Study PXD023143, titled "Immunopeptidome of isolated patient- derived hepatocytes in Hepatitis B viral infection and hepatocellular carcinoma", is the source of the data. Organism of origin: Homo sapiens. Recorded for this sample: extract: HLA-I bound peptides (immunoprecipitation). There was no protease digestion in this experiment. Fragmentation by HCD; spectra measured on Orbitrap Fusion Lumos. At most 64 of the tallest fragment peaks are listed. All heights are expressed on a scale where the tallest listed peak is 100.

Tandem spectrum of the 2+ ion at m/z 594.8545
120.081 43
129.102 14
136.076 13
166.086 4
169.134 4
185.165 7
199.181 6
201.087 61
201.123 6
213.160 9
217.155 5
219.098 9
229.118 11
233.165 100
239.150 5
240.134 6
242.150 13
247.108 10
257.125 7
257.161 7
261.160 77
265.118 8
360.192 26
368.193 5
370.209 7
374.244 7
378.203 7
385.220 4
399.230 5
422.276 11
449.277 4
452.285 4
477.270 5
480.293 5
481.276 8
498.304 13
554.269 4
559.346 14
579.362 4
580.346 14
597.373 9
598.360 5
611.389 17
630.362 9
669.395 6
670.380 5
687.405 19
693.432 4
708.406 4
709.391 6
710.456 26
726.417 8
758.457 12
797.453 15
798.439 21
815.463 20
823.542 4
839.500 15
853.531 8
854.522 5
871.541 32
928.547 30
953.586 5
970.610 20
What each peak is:
219.098 → y2 +EA
559.346 → y5 +KLV
687.405 → y6 +Q
815.463 → y7 +Q
928.547 → y8 +I
261.160 → b2 +FL
374.244 → b3 +I
630.362 → b5 +QQ
758.457 → b6 +K
871.541 → b7 +L
970.610 → b8 +V
201.087 → y2-H2O
669.395 → y6-H2O
670.380 → y6-NH3
797.453 → y7-H2O
798.439 → y7-NH3
399.230 → y7-H2O++
853.531 → b7-H2O
854.522 → b7-NH3
953.586 → b8-NH3
233.165 → a2
185.165 → int(LV-CO)
201.123 → int(VE-CO)
213.160 → int(LV)
229.118 → int(VE)
242.150 → int(IQ)
257.125 → int(QQ)
257.161 → int(QK)
370.209 → int(IQQ)
385.220 → int(QQK)
498.304 → int(IQQK)
120.081 → immonium F
Proposed peptide: FLIQQKLVEA (confidence 0.99)
Modifications: none; Monoisotopic mass: 1187.6914 Da; Mass error: +2.6 ppm; Cleavages seen: 7 of 9; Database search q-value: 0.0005; Protein match: FERM domain-containing protein 4B (FRMD4B, Q9Y2L6); Position in protein: 507-516; Precursor neutral mass: 1187.694 Da